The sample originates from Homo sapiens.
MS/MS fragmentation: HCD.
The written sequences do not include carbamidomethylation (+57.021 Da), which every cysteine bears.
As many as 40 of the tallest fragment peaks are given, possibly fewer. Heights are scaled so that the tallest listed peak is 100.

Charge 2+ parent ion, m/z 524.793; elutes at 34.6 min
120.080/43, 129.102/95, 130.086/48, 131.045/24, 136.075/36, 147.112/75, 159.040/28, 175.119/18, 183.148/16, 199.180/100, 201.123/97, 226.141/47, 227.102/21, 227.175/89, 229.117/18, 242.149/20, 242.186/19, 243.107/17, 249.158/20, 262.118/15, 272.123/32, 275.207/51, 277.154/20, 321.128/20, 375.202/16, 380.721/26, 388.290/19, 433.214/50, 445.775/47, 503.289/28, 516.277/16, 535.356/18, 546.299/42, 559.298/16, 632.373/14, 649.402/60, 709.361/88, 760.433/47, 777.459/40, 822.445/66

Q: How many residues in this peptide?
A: Number of residues: 8.

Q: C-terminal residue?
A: Lysine, written K.

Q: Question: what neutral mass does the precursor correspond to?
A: 1047.571 Da, from (m/z − 1.00728) × 2.

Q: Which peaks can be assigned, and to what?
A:
y1-H2O	129.102
y1	147.112
y5	649.402
y2	275.207
y1-NH3	130.086
y7++	445.775
y6-NH3	760.433
imm F	120.080
y6	777.459
b2	272.123
b1	159.040
y6-NH3++	380.721
a1	131.045
y3	388.290
y4	535.356
precursor-NH3++	516.277
NFL internal	375.202
y5-NH3	632.373

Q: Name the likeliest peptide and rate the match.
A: [Carbamyl]-DLQNFLKK [firm, 99%]

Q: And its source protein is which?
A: Protein S100-A9 (S100A9, P06702), residues 44 to 51.

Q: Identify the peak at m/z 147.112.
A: At m/z 147.112 the ion is y1, which denotes the last residue (K), charge 1+.